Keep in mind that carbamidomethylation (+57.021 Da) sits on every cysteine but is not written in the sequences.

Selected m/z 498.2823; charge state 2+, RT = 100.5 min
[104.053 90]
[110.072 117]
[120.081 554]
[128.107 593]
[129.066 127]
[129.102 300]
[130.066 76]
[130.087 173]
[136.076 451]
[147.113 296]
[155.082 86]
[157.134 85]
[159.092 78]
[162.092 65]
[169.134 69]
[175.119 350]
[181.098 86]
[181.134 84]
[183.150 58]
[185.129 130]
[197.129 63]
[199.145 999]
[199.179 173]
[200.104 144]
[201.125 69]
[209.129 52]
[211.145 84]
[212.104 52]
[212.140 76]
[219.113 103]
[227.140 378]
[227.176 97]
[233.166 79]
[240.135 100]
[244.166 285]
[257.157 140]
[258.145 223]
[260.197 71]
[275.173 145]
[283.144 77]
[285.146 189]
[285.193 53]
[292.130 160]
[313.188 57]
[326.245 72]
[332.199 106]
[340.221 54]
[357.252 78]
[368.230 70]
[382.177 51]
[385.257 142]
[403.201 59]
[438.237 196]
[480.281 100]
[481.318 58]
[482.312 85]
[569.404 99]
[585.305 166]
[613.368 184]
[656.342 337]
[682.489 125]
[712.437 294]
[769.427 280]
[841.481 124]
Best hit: [+42.0106]-ALIAFYQK
Chance of being right: 85%
Modified residues: acetylation on the N-terminus
Formula: C49H74N10O12
Theoretical neutral mass: 994.5488 Da
Error: +1.3 ppm
Share of listed intensity explained: 53%
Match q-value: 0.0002
From protein: Small ribosomal subunit protein uS9 (RpS16, Q5UAM6)
Precursor neutral mass: 994.550 Da
What each peak is:
ion	m/z
y1	147.113
y2	275.173
y3	438.237
y4	585.305
y5	656.342
y6	769.427
b2	227.140
b3	340.221
y1-H2O	129.102
y1-NH3	130.087
y2-NH3	258.145
b2-H2O	209.129
a2	199.145
IA-CO internal	157.134
IA internal	185.129
LI-CO internal	199.179
AF internal	219.113
LI internal	227.176
YQ internal	292.130
IAF internal	332.199
AFY internal	382.177
imm(F)	120.081
imm(Y)	136.076

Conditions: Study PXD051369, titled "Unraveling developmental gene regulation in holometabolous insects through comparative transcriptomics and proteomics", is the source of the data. This one is from Bombyx mori. Protease used: trypsin. Setup: Orbitrap Exploris 480, HCD.